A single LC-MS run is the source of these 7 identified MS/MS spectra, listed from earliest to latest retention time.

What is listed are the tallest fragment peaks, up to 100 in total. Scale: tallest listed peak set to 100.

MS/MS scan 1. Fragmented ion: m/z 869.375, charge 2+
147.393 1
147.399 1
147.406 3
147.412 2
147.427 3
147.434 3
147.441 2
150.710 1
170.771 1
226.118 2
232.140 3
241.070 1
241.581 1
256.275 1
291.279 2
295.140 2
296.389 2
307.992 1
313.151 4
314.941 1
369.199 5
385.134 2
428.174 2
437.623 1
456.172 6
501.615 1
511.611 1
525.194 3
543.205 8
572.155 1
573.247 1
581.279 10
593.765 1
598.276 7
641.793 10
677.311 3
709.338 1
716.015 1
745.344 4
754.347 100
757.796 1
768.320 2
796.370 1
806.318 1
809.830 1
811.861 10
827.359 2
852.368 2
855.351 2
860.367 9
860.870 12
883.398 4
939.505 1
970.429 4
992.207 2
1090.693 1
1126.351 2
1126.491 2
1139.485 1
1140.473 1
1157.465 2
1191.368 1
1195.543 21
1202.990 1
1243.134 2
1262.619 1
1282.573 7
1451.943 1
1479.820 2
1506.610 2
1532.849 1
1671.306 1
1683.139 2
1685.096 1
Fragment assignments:
232.140  y2
369.199  y3
581.279  y5
709.338  y6
796.370  y7
883.398  y8
970.429  y9
1195.543  y11
598.276  y11 2+
1282.573  y12
641.793  y12 2+
677.311  y13 2+
754.347  y15 2+
811.861  y16 2+
385.134  b4
456.172  b5
543.205  b6
768.320  b8
855.351  b9
1157.465  b12
1506.610  b15
745.344  y15-H2O 2+
525.194  b6-H2O
860.367  p-H2O 2+
226.118  internal PQ
295.140  internal SPQ-H2O
313.151  internal SPQ
860.870  p-H2O 2+ isotope
Sequence: DDPGASPQSSSQPDHGR
Confidence: 99%
Molecular formula: C68H104N24O30 | Intensity explained: 77% | Bond coverage: 12 of 16 | Order not shown by the fragments: P3-G4, P7-Q8, P13-D14, G16-R17

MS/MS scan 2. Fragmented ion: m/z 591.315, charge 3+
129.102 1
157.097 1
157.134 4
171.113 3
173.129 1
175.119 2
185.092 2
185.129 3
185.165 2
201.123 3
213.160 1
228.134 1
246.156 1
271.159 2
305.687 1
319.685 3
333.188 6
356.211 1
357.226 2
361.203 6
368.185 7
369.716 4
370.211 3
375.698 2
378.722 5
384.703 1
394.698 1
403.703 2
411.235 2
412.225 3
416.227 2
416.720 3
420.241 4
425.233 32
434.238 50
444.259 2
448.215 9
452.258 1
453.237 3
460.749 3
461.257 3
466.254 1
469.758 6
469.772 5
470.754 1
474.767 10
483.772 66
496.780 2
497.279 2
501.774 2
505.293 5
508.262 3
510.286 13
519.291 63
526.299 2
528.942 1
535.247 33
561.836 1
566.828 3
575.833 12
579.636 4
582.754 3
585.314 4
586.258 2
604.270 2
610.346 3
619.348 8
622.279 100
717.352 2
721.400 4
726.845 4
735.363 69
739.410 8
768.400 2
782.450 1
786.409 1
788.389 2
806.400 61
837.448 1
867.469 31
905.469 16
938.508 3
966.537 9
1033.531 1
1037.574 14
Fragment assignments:
175.119  y1
246.156  y2
333.188  y3
448.215  y4
535.247  y5
622.279  y6
735.363  y7
368.185  y7 2+
806.400  y8
403.703  y8 2+
905.469  y9
453.237  y9 2+
1033.531  y10
786.409  y15 2+
201.123  b2
357.226  b3
444.259  b4
271.159  b5 2+
319.685  b6 2+
739.410  b7
370.211  b7 2+
867.469  b8
434.238  b8 2+
966.537  b9
483.772  b9 2+
1037.574  b10
519.291  b10 2+
575.833  b11 2+
619.348  b12 2+
604.270  y6-H2O
717.352  y7-H2O
788.389  y8-H2O
394.698  y8-H2O 2+
508.262  y10-H2O 2+
721.400  b7-H2O
361.203  b7-H2O 2+
425.233  b8-H2O 2+
474.767  b9-H2O 2+
510.286  b10-H2O 2+
566.828  b11-H2O 2+
610.346  b12-H2O 2+
173.129  a2
585.314  p-H2O 3+
157.097  internal SP-CO
157.134  internal AI-CO
171.113  internal VA
185.092  internal SP
185.129  internal AI
228.134  internal QV
Sequence: VTRSPPTQVAISSDSAR
Confidence: 99%
Molecular formula: C73H126N24O27 | Intensity explained: 89% | Bond coverage: 15 of 16 | Order not shown by the fragments: V1-T2

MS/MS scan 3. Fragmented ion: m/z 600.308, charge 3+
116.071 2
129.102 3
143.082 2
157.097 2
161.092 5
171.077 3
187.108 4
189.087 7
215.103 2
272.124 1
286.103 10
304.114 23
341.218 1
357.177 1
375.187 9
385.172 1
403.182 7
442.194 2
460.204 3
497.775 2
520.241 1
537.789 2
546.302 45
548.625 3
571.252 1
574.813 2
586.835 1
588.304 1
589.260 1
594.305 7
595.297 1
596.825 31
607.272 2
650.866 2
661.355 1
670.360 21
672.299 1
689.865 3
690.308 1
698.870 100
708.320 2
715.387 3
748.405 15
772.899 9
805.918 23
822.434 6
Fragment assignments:
497.775  y9 2+
546.302  y10 2+
596.825  y11 2+
670.360  y12 2+
698.870  y13 2+
748.405  y14 2+
805.918  y15 2+
189.087  b2
304.114  b3
403.182  b4
460.204  b5
607.272  b6
708.320  b7
537.789  y10-NH3 2+
661.355  y12-H2O 2+
689.865  y13-H2O 2+
171.077  b2-H2O
286.103  b3-H2O
385.172  b4-H2O
442.194  b5-H2O
589.260  b6-H2O
690.308  b7-H2O
161.092  a2
375.187  a4
594.305  p-H2O 3+
129.102  internal VG-CO
157.097  internal VG
187.108  internal DV-CO
215.103  internal DV
272.124  internal DVG
Sequence: STDVGFTPPSSPPTRPR
Confidence: 90%
Molecular formula: C78H123N23O26 | Intensity explained: 90% | Bond coverage: 7 of 16 | Order not shown by the fragments: S1-T2, P9-R17

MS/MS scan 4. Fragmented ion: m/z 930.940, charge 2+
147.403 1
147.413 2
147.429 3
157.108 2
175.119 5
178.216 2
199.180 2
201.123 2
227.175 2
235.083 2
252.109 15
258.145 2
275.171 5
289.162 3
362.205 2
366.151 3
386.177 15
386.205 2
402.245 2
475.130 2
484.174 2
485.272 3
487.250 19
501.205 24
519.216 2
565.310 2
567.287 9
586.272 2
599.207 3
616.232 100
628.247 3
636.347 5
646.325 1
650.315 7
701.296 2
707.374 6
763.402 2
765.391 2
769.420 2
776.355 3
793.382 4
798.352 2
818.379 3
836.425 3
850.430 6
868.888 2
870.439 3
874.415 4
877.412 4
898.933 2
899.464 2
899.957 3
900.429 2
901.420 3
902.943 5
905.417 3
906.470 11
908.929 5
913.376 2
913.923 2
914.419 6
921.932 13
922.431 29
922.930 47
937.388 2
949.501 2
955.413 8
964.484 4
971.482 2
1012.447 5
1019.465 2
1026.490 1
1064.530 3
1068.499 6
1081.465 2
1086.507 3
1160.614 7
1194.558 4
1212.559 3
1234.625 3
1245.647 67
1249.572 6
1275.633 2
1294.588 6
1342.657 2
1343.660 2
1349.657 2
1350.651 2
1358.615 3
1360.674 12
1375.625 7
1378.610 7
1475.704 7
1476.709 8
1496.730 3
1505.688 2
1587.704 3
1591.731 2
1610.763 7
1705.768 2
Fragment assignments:
175.119  y1
567.287  y5
793.382  y7
906.470  y8
1245.647  y11
1360.674  y12
1475.704  y13
386.177  b4
501.205  b5
616.232  b6
955.413  b9
1068.499  b10
1294.588  b12
157.108  y1-H2O
776.355  y7-NH3
1342.657  y12-H2O
1343.660  y12-NH3
484.174  b5-NH3
599.207  b6-NH3
921.932  p-H2O 2+
922.431  p-NH3 2+
922.930  p-NH3 2+ isotope
1476.709  y13 isotope
Sequence: RGGDDDPLELPEGTSFR
Confidence: 90%
Molecular formula: C78H121N23O30 | Intensity explained: 60% | Bond coverage: 7 of 16 | Order not shown by the fragments: R1-D4, P7-E9, P11-E12, G13-F16

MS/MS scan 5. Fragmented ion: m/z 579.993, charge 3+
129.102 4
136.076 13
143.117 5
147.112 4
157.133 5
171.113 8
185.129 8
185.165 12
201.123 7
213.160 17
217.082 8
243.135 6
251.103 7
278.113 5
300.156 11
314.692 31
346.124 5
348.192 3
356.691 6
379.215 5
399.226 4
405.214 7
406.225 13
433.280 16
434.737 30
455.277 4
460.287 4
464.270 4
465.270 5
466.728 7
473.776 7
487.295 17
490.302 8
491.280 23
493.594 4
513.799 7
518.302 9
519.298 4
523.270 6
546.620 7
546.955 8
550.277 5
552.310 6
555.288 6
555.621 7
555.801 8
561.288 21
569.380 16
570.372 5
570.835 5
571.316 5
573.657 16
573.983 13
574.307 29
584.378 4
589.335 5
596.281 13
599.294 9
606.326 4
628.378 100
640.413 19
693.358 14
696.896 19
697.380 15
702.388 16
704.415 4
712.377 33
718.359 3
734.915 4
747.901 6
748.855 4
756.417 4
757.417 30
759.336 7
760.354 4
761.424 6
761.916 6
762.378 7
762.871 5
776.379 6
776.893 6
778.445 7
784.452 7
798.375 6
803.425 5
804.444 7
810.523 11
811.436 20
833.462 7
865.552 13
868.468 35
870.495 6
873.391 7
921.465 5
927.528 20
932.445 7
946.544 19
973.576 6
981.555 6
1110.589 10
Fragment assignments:
460.287  y4
628.378  y6
314.692  y6 2+
757.417  y7
379.215  y7 2+
870.495  y8
927.528  y9
464.270  y9 2+
513.799  y10 2+
599.294  b6
300.156  b6 2+
712.377  b7
356.691  b7 2+
811.436  b8
406.225  b8 2+
868.468  b9
434.737  b9 2+
981.555  b10
491.280  b10 2+
1110.589  b11
555.801  b11 2+
573.983  p-H2O 3+
574.307  p-NH3 3+
143.117  internal VA-CO
157.133  internal LA-CO
171.113  internal VA
185.129  internal LA
185.165  internal LV-CO
213.160  internal LV
243.135  internal LE
399.226  internal VGLE
405.214  internal VAFS
Sequence: HVAFSGLVGLEPATLAR
Confidence: 90%
Molecular formula: C79H128N22O22 | Intensity explained: 49% | Bond coverage: 7 of 16 | Order not shown by the fragments: H1-G6, P12-A13, T14-R17

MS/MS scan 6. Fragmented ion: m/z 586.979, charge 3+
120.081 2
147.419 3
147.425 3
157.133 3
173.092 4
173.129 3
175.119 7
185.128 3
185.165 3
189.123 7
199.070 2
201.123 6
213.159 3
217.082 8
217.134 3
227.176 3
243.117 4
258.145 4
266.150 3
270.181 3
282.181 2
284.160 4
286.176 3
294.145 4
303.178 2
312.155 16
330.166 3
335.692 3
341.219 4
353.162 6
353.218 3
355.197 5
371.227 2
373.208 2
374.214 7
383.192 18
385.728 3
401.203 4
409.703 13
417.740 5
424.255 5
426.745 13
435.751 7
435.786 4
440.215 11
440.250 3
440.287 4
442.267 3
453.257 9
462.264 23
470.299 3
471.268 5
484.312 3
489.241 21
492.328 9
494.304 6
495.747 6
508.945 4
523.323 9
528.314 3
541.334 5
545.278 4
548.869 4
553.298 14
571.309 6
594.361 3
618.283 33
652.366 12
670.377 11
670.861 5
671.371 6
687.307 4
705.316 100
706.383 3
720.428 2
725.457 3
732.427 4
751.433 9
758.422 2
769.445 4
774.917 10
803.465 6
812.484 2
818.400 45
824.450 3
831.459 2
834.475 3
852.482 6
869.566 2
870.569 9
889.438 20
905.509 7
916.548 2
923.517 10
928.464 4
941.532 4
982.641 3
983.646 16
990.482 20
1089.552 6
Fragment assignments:
175.119  y1
303.178  y2
374.214  y3
489.241  y4
618.283  y5
705.316  y6
353.162  y6 2+
818.400  y7
409.703  y7 2+
889.438  y8
990.482  y9
495.747  y9 2+
1089.552  y10
545.278  y10 2+
217.082  b2
330.166  b3
401.203  b4
571.309  b6
670.377  b7
769.445  b8
941.532  b10
687.307  y6-H2O
670.861  y13-H2O 2+
706.383  y14-H2O 2+
199.070  b2-H2O
312.155  b3-H2O
383.192  b4-H2O
440.215  b5-H2O
553.298  b6-H2O
652.366  b7-H2O
751.433  b8-H2O
852.482  b9-H2O
923.517  b10-H2O
373.208  a4
157.133  internal IA-CO
173.092  internal TA
173.129  internal SI-CO
185.128  internal IA
185.165  internal LV-CO
201.123  internal SI
213.159  internal LV
270.181  internal GLV
286.176  internal TAI
341.219  internal AGLV
371.227  internal VVTA
Sequence: ESIAGLVVTAISEDAQR
Confidence: 99%
Molecular formula: C74H127N21O28 | Intensity explained: 64% | Bond coverage: 14 of 16 | Order not shown by the fragments: E1-S2, G5-L6

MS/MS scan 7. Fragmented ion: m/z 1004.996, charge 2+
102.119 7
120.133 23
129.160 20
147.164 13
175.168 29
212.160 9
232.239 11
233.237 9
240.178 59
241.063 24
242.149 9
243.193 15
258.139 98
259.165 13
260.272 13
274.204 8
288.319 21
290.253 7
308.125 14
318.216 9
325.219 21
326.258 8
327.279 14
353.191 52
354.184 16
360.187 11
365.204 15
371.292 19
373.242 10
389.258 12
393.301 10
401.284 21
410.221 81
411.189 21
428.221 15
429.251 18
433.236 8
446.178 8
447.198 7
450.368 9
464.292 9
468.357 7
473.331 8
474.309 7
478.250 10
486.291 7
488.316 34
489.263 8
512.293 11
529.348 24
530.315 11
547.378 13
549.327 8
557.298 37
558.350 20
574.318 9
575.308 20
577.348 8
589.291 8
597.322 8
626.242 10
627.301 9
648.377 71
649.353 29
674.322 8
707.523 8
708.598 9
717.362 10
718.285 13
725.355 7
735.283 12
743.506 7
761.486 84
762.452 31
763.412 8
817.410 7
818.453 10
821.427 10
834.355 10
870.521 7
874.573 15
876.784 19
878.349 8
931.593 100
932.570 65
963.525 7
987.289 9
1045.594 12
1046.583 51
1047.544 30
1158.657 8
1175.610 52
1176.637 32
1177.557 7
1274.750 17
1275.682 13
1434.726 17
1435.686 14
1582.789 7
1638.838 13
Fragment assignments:
401.284  y3
488.316  y4
1046.583  y9
1175.610  y10
1434.726  y12
1638.838  y14
428.221  b4
353.191  b3-H2O
411.189  b4-NH3
718.285  b6-NH3
Sequence: EQLGFC[+57.0215]VEDGIIC[+57.0215]SLLR
Confidence: 90%
Molecular formula: C86H141N23O28S2 | Intensity explained: 15% | Bond coverage: 7 of 16 | Order not shown by the fragments: E1-L3, C6-V7, D9-C13, L15-R17

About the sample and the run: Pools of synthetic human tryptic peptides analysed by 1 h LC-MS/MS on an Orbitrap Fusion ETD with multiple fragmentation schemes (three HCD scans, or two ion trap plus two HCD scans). The sample: run type: standard. Ion dissociation was performed by HCD. Material: synthetic peptides.